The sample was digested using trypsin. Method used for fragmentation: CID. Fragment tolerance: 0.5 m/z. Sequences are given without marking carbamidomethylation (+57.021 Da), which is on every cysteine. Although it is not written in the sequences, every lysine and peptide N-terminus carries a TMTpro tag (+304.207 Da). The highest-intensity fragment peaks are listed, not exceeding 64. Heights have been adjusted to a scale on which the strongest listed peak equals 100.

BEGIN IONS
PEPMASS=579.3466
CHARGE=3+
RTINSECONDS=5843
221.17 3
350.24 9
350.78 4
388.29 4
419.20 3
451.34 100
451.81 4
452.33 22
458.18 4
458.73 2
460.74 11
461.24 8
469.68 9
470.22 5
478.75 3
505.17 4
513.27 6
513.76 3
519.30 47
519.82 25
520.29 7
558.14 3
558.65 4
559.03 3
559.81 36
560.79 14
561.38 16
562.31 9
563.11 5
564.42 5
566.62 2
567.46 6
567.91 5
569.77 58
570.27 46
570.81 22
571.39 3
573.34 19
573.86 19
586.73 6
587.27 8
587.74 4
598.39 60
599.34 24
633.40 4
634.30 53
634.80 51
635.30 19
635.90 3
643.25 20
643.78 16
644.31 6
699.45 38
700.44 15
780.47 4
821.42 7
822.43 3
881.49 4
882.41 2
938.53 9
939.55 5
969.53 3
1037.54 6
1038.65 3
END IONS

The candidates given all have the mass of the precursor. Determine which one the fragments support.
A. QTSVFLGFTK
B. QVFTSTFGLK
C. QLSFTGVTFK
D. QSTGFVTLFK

QLSFTGVTFK, listed as C. b and y ions matched: 5 for A, 4 for B, 10 for C and 4 for D.

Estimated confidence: 99%
Peak assignments: 451.34 [y1]; 598.39 [y2]; 699.45 [y3]; 350.24 [y3^2]; 478.75 [y6^2]; 633.40 [b3]; 881.49 [b5]; 938.53 [b6]; 1037.54 [b7]; 519.30 [b7^2]; 569.77 [b8^2]; 460.74 [b6-H2O^2]; 634.30 [b9-H2O^2]; 469.68 [b6^2 or y6-H2O^2]; 643.25 [b9^2 or y9-H2O^2]; 573.34 [prec-H2O^3]; 599.34 [y2 isotope]; 700.44 [y3 isotope]; 882.41 [b5 isotope]; 939.55 [b6 isotope]; 1038.65 [b7 isotope]